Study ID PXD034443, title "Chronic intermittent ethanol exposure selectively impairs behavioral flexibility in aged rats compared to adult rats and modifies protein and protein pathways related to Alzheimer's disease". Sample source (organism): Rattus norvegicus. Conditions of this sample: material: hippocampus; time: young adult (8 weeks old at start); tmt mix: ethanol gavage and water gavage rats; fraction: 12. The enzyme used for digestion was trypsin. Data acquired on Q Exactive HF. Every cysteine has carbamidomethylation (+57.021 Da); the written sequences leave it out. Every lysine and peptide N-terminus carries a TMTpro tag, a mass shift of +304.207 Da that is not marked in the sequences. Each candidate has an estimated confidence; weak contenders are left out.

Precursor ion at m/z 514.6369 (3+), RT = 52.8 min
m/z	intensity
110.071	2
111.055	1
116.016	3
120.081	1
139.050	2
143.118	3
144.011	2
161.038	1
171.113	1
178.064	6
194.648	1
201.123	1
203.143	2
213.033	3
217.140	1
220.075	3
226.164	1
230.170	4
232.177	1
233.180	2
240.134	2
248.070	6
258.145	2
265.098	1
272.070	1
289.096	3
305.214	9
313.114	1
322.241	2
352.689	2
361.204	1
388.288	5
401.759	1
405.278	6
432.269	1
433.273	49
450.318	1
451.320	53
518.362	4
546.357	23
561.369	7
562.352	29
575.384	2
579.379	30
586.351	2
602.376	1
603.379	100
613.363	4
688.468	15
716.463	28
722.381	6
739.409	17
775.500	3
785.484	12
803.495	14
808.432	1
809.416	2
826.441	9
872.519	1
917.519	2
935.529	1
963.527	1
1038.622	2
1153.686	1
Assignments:
int(LG-CO): 143.118
int(LG): 171.113
int(LS): 201.123
int(SC-CO): 220.075
y1++: 226.164
int(GLS-H2O): 240.134
int(SC): 248.070
int(GLS): 258.145
int(CQ): 289.096
whole tag: 305.214
a1+: 405.278
b1+: 433.273
y1+: 451.320
a2+: 518.362
b2+: 546.357
y2-H2O+: 561.369
y2-NH3+: 562.352
a3+: 575.384
y2+: 579.379
b3-NH3+: 586.351
b3+: 603.379
a4+: 688.468
b4+: 716.463
y3-NH3+: 722.381
y3+: 739.409
a5+: 775.500
b5-H2O+: 785.484
b5+: 803.495
y4-H2O+: 808.432
y4-NH3+: 809.416
y4+: 826.441
a6+: 935.529
b6+: 963.527
Best match: QLGLSCQK, probability 0.99
Formula: C54[13C]14H118N14[15N]4O19S
Error: -0.2 ppm
Share of listed intensity explained: 88%
Bonds covered: 7 of 7
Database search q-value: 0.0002
Neutral mass: 1540.889 Da
Residues the ladder does not order: none